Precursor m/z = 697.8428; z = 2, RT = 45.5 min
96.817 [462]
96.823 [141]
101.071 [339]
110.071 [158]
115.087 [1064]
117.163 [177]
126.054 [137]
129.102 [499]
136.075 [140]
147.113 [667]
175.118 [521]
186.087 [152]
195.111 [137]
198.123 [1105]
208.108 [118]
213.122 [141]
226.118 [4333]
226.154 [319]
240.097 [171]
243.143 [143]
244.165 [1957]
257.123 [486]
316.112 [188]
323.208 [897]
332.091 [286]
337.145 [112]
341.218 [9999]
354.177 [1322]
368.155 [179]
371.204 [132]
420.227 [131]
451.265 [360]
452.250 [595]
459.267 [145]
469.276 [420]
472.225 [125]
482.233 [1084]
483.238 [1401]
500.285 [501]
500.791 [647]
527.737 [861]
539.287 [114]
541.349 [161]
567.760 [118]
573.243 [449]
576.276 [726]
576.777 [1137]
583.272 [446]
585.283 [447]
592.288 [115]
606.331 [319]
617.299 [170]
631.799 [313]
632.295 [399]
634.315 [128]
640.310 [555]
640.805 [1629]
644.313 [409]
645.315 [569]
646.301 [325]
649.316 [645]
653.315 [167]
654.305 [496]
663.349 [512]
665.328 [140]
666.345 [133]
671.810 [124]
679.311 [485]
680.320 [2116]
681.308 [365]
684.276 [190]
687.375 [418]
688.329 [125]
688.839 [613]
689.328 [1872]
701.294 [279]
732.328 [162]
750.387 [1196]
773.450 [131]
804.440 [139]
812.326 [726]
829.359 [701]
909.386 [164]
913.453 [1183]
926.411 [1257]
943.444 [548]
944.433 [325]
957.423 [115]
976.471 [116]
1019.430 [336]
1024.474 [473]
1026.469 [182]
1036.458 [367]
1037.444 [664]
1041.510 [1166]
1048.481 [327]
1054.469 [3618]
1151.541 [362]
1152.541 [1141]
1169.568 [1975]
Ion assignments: 147.113 [y1], 244.165 [y2], 341.218 [y3], 469.276 [y4], 606.331 [y5], 663.349 [y6], 750.387 [y7], 913.453 [y8], 1041.510 [y9], 1169.568 [y10], 585.283 [y10²⁺], 649.316 [y11²⁺], 226.118 [b2], 354.177 [b3], 482.233 [b4], 732.328 [b6], 926.411 [b8], 1054.469 [b9], 527.737 [b9²⁺], 129.102 [y1-H2O], 226.154 [y2-H2O], 323.208 [y3-H2O], 451.265 [y4-H2O], 452.250 [y4-NH3], 1024.474 [y9-NH3], 1152.541 [y10-NH3], 576.777 [y10-NH3²⁺], 640.310 [y11-H2O²⁺], 640.805 [y11-NH3²⁺], 208.108 [b2-H2O], 909.386 [b8-NH3], 1036.458 [b9-H2O], 1037.444 [b9-NH3], 198.123 [a2], 1026.469 [a9], 688.839 [p-H2O²⁺], 689.328 [p-NH3²⁺], 195.111 [internal-PP], 257.123 [internal-QQ], 101.071 [imm Q], 110.071 [imm H], 136.075 [imm Y]
Sequence: PQQQYSGHQPPK [99%]
PTMs: none
Molecular formula: C61H91N19O19
Calculated mass: 1393.6739 Da
Matched intensity: 70%
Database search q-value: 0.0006
Order not shown by the fragments: none

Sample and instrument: Peptides were generated by digestion with trypsin. Acquired on Q Exactive with HCD.